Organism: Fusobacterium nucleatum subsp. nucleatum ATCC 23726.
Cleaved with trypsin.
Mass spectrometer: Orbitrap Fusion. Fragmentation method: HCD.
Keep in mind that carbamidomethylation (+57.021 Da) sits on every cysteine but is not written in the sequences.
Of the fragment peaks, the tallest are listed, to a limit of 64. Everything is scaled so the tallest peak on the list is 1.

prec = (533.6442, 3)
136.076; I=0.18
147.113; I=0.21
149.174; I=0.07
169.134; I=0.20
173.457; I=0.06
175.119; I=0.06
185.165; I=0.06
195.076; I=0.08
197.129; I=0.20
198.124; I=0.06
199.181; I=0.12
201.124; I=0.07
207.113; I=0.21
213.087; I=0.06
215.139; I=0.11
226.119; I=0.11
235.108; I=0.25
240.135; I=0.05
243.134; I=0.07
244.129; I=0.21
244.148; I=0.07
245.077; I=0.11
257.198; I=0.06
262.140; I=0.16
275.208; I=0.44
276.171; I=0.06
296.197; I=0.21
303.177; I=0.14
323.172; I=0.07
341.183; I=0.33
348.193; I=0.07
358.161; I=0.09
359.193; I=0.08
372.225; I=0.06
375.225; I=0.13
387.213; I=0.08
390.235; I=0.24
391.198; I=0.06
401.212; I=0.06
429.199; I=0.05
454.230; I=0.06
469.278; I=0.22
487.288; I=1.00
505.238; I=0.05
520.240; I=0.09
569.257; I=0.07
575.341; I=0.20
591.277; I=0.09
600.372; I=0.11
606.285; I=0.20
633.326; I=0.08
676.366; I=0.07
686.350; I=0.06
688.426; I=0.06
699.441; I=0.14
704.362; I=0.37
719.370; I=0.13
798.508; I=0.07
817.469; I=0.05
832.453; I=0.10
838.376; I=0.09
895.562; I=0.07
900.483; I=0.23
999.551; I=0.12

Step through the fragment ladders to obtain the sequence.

With a charge of 3+, the precursor at m/z 533.6442 amounts to 1597.911 Da as a neutral molecule.

Stepping through the y ions from the C-terminus, beginning from water plus a proton (19.018):
y1 147.113: +128.095 = K
y2 275.208: +128.095 = K
y3 390.235: +115.027 = tentatively D
y4 487.288: +97.053 = P
y5 600.372: +113.084 = L/I
y6 699.441: +99.069 = V
y7 798.508: +99.067 = V
y8 895.562: +97.054 = P
Difference between MH+ and the last y ion: 703.36 = a gap, left open

b ladder (N-terminus first), start = proton (1.007):
b2 276.171: +275.164 = a gap, perhaps F + K
b3 391.198: +115.027 = D
b4 520.240: +129.042 = E
b5 633.326: +113.086 = L/I
b6 704.362: +71.036 = A
b8 900.483: +196.121 = a gap, perhaps P + V
b9 999.551: +99.068 = V

Result: [275.164 Da]DELAPVVLP[115.027 Da]KK, incomplete where a mass is shown. L is written for L/I.

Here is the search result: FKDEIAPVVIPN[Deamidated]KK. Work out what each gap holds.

275.164 Da is FK, whose residues add up to 275.163.
115.027 Da is N[Deamidated], whose residues add up to 115.027.
The peptide's calculated mass is 1597.908 Da.

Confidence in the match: very likely, 95%
Interpreted peaks: 147.113 y1, 244.148 y4 2+, 257.198 y2-H2O, 275.208 y2, 276.171 b2, 296.197 internal-PVV, 341.183 internal-PN[Deamidated]K, 358.161 internal-DEI, 372.225 y3-H2O, 390.235 y3, 391.198 b3, 401.212 b7 2+, 429.199 internal-DEIA, 469.278 y4-H2O, 487.288 y4, 520.240 b4, 600.372 y5, 633.326 b5, 676.366 a6, 686.350 b6-H2O, 699.441 y6, 704.362 b6, 798.508 y7, 895.562 y8, 900.483 b8, 999.551 b9